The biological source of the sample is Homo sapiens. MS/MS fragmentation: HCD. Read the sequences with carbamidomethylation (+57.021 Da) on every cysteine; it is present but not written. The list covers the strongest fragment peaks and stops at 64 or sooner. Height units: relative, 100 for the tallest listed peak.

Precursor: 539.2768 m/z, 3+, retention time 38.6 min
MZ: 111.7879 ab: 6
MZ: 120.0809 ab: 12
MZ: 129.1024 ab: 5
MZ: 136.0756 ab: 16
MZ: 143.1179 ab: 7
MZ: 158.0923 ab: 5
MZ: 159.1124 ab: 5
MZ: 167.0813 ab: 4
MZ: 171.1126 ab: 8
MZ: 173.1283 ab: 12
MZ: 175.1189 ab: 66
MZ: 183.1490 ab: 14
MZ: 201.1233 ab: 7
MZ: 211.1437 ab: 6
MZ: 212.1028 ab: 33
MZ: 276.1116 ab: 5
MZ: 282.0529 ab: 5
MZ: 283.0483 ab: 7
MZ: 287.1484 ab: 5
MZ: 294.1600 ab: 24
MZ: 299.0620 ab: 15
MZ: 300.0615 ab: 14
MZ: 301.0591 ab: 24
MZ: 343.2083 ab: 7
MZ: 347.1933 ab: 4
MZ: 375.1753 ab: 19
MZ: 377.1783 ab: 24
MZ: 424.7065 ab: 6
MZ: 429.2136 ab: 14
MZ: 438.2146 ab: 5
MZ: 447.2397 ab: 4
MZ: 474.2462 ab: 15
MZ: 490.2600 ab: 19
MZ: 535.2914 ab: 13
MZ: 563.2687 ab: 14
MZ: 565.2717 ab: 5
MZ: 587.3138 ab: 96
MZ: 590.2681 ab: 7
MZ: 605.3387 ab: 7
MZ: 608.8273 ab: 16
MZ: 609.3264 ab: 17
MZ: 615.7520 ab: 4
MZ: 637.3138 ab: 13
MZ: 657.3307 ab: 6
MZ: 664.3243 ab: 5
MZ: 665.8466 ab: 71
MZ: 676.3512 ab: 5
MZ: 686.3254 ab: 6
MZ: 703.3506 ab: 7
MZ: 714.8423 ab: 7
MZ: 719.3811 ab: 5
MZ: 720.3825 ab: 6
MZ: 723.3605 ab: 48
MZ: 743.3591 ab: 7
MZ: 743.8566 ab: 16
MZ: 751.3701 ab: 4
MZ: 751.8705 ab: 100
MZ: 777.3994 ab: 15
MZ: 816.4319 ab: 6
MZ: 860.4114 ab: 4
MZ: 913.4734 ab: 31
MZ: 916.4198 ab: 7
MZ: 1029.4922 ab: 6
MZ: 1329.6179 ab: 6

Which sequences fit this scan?
1) LGDNFRPTQPLSDR - 99%

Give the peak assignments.
120.08 [immonium F], 143.12 [a2], 158.09 [y1-NH3], 171.11 [b2], 173.13 [internal LS-CO], 175.12 [y1], 183.15 [internal PL-CO], 201.12 [internal LS], 211.14 [internal PL], 294.16 [y5²⁺], 377.18 [y3], 490.26 [y4], 535.29 [y9²⁺], 587.31 [y5], 608.83 [y10²⁺], 609.33 [y10²⁺ isotope], 657.33 [y11-NH3²⁺], 665.85 [y11²⁺], 686.33 [b6-NH3], 703.35 [b6], 714.84 [y12-NH3²⁺], 723.36 [y12²⁺], 743.36 [y13-NH3²⁺], 751.87 [y13²⁺], 913.47 [y8]

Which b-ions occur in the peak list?
b2 and b6.